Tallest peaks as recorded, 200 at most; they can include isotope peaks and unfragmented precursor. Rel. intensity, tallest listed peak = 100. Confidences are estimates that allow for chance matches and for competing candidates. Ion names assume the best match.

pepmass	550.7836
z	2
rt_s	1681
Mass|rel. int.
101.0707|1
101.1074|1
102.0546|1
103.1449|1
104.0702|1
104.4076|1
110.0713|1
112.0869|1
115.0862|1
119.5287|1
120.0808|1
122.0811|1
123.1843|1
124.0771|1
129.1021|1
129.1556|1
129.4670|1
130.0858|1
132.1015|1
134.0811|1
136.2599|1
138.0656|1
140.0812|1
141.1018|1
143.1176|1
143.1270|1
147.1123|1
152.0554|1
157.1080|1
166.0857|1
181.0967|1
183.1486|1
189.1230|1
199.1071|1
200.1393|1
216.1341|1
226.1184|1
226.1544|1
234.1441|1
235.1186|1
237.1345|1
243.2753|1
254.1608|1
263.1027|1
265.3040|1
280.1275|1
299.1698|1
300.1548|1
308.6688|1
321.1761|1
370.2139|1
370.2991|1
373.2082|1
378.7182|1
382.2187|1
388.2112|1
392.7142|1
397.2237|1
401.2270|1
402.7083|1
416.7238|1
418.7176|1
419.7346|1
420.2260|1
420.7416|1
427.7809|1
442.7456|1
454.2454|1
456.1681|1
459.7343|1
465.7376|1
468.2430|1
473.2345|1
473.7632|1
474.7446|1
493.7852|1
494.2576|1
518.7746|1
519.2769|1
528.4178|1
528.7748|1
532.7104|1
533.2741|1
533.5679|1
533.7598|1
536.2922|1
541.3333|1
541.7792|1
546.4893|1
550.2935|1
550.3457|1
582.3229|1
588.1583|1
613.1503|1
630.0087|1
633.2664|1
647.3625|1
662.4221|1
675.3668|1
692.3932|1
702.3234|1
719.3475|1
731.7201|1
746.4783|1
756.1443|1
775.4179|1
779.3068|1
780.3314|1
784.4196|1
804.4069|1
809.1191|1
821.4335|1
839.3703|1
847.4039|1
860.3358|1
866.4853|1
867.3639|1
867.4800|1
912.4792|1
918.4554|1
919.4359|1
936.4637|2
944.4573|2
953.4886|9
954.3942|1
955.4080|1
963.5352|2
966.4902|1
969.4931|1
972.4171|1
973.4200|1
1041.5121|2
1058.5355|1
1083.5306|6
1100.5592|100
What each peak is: y1 = 166.0857; y2 = 280.1275; y6 = 719.3475; y7 = 847.4039; y8 = 944.4573; b2 = 254.1608; b3 = 382.2187; b5 = 536.2922; b6 = 692.3932; b7 = 821.4335; b8^2 = 468.2430; y2-17 = 263.1027; y6-17 = 702.3234; b2-17 = 237.1345; b5-17 = 519.2769; b6-17 = 675.3668; b7-17 = 804.4069; b7-17^2 = 402.7083; b8-17 = 918.4554; b8-17^2 = 459.7343; precursor-18^2 = 541.7792; precursor = 1100.5592; imm(Q) = 101.0707; imm(E) = 102.0546; imm(R-17) = 112.0869; imm(F) = 120.0808
Suggested sequence: RPQPGRENF
Confidence in the match: 0.60
Alternatives: anything else (prob. 0.40)

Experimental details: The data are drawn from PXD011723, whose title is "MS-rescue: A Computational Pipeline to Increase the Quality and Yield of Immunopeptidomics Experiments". The sample is from Homo sapiens. No digest: the peptides were measured without adding a protease. MS instrument: Orbitrap Fusion Lumos.